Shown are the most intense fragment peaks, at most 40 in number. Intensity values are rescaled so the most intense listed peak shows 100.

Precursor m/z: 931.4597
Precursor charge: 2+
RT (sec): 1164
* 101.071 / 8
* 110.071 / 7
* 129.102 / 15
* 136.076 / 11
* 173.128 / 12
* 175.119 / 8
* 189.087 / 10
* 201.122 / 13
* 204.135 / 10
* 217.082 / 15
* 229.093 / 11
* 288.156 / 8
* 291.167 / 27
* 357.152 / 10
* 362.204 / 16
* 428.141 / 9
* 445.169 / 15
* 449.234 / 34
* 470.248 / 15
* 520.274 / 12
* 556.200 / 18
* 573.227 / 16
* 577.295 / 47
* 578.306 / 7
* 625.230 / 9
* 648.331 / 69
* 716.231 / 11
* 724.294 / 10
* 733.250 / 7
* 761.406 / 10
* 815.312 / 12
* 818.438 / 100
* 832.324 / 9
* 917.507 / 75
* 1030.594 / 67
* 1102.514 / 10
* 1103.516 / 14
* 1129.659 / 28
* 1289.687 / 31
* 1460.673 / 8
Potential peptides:
1. SENNQC(cam)VIVGIAGASASGK - near certain
Modifications: carbamidomethylation on C6; Error: +2.6 ppm; Observed mass: 1860.905 Da
Assignments: 101.07 (imm. Q); 129.10 (y1-H2O); 189.09 (a2); 204.14 (y2); 217.08 (b2); 229.09 (NN internal); 291.17 (y3); 357.15 (NNQ internal); 362.20 (y4); 428.14 (b4-NH3); 445.17 (b4); 449.23 (y5); 520.27 (y6); 556.20 (b5-NH3); 573.23 (b5); 577.30 (y7); 648.33 (y8); 716.23 (b6-NH3); 733.25 (b6); 818.44 (y10); 832.32 (b7); 917.51 (y11); 1030.59 (y12); 1129.66 (y13); 1289.69 (y14)

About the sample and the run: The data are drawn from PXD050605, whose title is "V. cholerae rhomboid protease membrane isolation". The sample originates from Vibrio cholerae O1 biovar El Tor str. N16961. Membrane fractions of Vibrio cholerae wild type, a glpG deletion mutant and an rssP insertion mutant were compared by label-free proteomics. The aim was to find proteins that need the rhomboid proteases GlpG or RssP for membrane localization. Conditions of this sample: strain: N16961; material: membrane fraction; fraction: gel band 10. Proteins were subjected to digestion with trypsin. Spectrometer: Orbitrap Fusion Lumos.